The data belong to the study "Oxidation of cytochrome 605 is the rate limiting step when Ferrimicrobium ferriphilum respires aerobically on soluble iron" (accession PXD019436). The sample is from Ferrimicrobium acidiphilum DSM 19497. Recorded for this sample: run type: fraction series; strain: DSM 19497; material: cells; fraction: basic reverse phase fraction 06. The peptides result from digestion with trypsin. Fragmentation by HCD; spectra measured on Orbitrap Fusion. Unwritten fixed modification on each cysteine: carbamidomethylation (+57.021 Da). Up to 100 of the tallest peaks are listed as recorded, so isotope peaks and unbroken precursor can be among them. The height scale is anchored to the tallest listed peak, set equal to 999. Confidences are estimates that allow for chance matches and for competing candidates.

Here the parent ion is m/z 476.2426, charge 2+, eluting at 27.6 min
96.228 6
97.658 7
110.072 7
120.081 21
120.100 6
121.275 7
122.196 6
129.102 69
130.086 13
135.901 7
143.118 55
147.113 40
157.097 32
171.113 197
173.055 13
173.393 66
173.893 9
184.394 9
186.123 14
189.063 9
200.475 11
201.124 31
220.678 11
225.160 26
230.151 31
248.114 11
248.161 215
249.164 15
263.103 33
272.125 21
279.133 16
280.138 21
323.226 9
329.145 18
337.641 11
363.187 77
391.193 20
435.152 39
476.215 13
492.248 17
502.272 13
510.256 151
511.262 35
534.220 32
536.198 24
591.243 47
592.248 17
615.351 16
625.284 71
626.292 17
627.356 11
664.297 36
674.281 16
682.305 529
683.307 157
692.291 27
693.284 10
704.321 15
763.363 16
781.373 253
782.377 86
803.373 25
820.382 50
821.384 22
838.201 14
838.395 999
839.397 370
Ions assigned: imm(F) 120.081; y1-18 129.102; y1-17 130.086; a2 143.118; y1 147.113; internal GV 157.097; b2 171.113; internal GD 173.055; y2-18 230.151; y2 248.161; y2 13C 249.164; internal DF 263.103; internal VGD 272.125; internal GVGD 329.145; y3 363.187; y7(2+) 391.193; internal GDFD 435.152; y4-18 492.248; y4 510.256; y4 13C 511.262; y5 625.284; y5 13C 626.292; y6-18 664.297; y6 682.305; y6 13C 683.307; b7 704.321; y7-18 763.363; y7 781.373; y7 13C 782.377; y8-18 820.382; y8-18 13C 821.384; y8 838.395; y8 13C 839.397
Proposed sequence: IGVGDFDTK [high, 99%]
Modified residues: none; Calculated mass: 950.4709 Da; Precursor error: -0.3 ppm; Cleavages seen: 8 of 8; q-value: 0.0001; Species: Ferrimicrobium acidiphilum; Residues whose order the peaks leave open: none